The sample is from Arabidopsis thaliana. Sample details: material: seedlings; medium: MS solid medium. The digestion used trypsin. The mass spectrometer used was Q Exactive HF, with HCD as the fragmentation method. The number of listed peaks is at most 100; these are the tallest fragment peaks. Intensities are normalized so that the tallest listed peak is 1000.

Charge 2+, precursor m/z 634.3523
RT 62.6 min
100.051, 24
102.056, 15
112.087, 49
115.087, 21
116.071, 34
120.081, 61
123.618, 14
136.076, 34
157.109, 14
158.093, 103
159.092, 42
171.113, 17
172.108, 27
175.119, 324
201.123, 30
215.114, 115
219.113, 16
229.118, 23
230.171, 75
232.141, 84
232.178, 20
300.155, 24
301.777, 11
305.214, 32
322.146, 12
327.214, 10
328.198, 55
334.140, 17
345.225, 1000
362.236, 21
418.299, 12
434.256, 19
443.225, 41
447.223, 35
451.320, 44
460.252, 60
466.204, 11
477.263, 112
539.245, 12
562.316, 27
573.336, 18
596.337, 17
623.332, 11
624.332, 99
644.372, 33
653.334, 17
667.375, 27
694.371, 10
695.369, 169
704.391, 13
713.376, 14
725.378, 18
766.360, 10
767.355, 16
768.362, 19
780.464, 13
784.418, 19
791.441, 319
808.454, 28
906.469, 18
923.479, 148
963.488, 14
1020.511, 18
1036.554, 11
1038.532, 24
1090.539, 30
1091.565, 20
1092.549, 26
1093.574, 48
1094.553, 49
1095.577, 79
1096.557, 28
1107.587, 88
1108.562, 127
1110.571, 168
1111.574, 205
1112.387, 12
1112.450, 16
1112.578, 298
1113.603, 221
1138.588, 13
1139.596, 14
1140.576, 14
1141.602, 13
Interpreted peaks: 112.087 immonium R-NH3 | 120.081 immonium F | 157.109 y1-H2O | 158.093 y1-NH3 | 171.113 int(IG) | 175.119 y1 | 201.123 int(ID-CO) | 215.114 y2-NH3 | 219.113 int(FA) | 229.118 int(ID) | 232.141 y2 | 300.155 int(AID) | 305.214 intact tag | 327.214 y3-H2O | 328.198 y3-NH3 | 334.140 int(DFA) | 345.225 y3 | 362.236 b1 | 443.225 y4-NH3 | 447.223 int(DFAI) | 460.252 y4 | 477.263 b2 | 573.336 y5 | 596.337 a3 | 624.332 b3 | 644.372 y6 | 667.375 a4 | 695.369 b4 | 791.441 y7 | 808.454 b5 | 906.469 y8 | 923.479 b6 | 1036.554 b7
Putative peptide: [+304.2071]-GDFAIDIGR [99%]
Precursor mass error: +0.6 ppm; Organism: Arabidopsis thaliana; Observed mass: 1266.690 Da; Stretches of unproven order: none